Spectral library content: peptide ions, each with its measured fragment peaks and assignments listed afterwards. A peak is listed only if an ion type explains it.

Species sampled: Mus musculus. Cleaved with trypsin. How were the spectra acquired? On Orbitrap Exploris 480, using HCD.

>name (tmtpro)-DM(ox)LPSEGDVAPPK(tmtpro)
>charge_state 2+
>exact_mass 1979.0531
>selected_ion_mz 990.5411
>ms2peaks
305.216 | 18 "whole tag"
392.249 | 6 "a_1"
420.244 | 13 "b_1"
451.322 | 37 "y_1"
503.281 | 8 "b_2-CH4SO"
548.376 | 26 "y_2"
567.279 | 7 "b_2"
616.366 | 16 "b_3-CH4SO"
645.428 | 100 "y_3"
680.364 | 16 "b_3"
716.467 | 15 "y_4"
958.543 | 9 "parent-CH4SO^2+"
1101.540 | 15 "b_8-CH4SO"
1165.542 | 9 "b_8"
1200.616 | 8 "b_9-CH4SO"
1271.648 | 10 "b_10-CH4SO"
1300.714 | 7 "y_10"
1335.651 | 12 "b_10"
Reliability: confident